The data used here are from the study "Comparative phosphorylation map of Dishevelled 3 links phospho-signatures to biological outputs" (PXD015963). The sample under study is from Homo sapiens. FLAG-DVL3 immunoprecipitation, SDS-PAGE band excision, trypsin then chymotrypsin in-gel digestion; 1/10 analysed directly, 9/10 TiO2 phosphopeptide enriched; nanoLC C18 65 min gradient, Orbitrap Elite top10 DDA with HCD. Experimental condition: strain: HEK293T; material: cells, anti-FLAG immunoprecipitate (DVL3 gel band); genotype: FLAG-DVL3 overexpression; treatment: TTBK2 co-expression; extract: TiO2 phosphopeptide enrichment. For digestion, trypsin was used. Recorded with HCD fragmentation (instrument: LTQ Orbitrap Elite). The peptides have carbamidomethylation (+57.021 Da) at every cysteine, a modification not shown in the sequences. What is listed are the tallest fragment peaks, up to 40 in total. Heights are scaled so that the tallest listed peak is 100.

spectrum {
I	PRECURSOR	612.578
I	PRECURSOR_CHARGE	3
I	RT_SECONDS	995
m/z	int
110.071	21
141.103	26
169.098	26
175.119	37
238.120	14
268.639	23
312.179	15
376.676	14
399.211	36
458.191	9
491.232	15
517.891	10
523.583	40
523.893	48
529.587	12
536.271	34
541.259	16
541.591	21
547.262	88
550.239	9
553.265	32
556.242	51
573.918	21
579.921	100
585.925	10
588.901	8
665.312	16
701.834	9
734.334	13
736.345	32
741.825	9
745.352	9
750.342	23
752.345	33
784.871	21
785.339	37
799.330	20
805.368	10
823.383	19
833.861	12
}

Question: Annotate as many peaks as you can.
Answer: [(175.119, "y1 +R"), (312.179, "y2 +H"), (399.211, "y3 +S"), (536.271, "y4 +H"), (268.639, "y4²⁺"), (665.312, "y5 +E"), (752.345, "y6 +S"), (376.676, "y6²⁺"), (823.383, "y7 +A"), (588.901, "y15³⁺"), (169.098, "b2 +AP"), (734.334, "y6-H2O"), (805.368, "y7-H2O"), (701.834, "y13-H3PO4²⁺"), (785.339, "y14-H3PO4²⁺"), (833.861, "y15-H3PO4²⁺"), (238.120, "b3-H3PO4"), (458.191, "b9-H3PO4²⁺"), (141.103, "a2"), (579.921, "parent-H3PO4³⁺"), (110.071, "H immonium")]

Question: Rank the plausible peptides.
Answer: APS[Phospho]ERS[Phospho]GPAASEHSHR
ID confidence: high, 98%